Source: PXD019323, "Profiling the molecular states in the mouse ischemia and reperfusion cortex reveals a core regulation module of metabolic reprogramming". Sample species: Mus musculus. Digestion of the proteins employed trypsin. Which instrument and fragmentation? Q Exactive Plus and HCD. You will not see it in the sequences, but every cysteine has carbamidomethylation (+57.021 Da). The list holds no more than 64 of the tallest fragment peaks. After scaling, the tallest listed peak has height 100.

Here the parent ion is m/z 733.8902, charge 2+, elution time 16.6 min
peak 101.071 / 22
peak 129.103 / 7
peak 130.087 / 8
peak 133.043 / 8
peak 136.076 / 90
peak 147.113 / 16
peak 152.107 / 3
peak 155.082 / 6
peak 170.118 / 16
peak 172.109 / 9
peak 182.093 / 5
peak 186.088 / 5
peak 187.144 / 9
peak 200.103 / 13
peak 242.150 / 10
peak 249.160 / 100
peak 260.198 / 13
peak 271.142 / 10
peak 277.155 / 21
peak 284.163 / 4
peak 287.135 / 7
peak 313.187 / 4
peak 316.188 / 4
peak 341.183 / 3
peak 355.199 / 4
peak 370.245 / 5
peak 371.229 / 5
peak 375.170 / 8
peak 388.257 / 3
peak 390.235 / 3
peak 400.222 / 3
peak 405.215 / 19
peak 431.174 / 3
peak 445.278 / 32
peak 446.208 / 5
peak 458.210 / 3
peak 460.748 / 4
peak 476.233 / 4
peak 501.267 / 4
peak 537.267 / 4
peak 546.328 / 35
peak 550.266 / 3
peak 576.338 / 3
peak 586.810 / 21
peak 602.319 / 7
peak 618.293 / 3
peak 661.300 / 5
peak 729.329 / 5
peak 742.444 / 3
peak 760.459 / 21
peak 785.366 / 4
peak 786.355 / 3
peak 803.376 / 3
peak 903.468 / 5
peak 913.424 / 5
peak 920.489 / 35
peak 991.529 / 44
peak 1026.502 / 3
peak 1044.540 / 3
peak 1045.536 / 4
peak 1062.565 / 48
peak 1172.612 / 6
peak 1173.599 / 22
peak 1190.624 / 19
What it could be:
1. YIQAACK(hib)TGQIK (prob. 0.90)
Mods: hydroxyisobutyrylation on K7; Calculated monoisotopic mass: 1465.7599 Da; Mass error: +4.1 ppm; Share of listed intensity explained: 86%; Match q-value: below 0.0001; Measured neutral mass: 1465.766 Da; Residues the ladder does not order: Y1-I2
Annotated peaks:
- immonium Q, 101.07
- y1-H2O, 129.10
- y1-NH3, 130.09
- immonium C(cam), 133.04
- immonium Y, 136.08
- y1, 147.11
- int. QA-CO, 172.11
- int. GQ, 186.09
- int. QA, 200.10
- int. IQ, 242.15
- a2, 249.16
- y2, 260.20
- int. QAA, 271.14
- b2, 277.16
- int. TGQ, 287.14
- int. IQA, 313.19
- int. K(hib)T, 316.19
- y3-H2O, 370.25
- y3-NH3, 371.23
- int. CK(hib), 375.17
- y3, 388.26
- int. TGQI, 400.22
- b3, 405.22
- int. QAAC, 431.17
- y4, 445.28
- int. ACK(hib), 446.21
- y7(2+), 460.75
- int. K(hib)TGQ, 501.27
- y5, 546.33
- y10-H2O(2+), 586.81
- y6-H2O, 742.44
- y6, 760.46
- y7-NH3, 903.47
- y7, 920.49
- y8, 991.53
- y9-NH3, 1045.54
- y9, 1062.57
- y10-H2O, 1172.61
- y10-NH3, 1173.60
- y10, 1190.62